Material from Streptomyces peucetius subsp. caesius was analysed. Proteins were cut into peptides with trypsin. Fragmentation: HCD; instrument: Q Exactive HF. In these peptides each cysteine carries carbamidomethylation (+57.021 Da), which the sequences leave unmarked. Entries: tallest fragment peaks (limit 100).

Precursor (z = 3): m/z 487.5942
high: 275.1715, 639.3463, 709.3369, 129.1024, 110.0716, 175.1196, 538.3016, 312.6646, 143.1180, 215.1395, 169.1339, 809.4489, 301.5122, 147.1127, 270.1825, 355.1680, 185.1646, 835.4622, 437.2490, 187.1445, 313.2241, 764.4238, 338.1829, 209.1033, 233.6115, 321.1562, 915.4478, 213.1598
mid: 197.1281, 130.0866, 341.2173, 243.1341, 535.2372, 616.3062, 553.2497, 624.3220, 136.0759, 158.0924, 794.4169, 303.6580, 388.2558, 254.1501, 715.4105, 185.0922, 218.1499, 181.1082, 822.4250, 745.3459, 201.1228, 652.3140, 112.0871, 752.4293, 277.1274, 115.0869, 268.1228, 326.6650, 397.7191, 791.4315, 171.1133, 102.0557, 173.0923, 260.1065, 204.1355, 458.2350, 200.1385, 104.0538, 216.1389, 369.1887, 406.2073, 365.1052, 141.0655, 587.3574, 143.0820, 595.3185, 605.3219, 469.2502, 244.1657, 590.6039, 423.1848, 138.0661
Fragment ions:
175.1196 → y1
338.1829 → y2
437.2490 → y3
538.3016 → y4
639.3463 → y5
752.4293 → y6
809.4489 → y7
233.6115 → b4^2
553.2497 → b5
277.1274 → b5^2
652.3140 → b6
326.6650 → b6^2
709.3369 → b7
355.1680 → b7^2
822.4250 → b8
158.0924 → y1-NH3
321.1562 → y2-NH3
791.4315 → y7-H2O
535.2372 → b5-H2O
268.1228 → b5-H2O^2
624.3220 → a6
270.1825 → internal VGL
110.0716 → immonium H
112.0871 → immonium R-NH3
136.0759 → immonium Y
Sequence: HRGDSVGLTTVYR
Match confidence: 99%
Runners-up: none
Precursor mass error: +5.2 ppm; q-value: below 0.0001; Taxon: Streptomyces peucetius; Order not shown by the fragments: H1-D4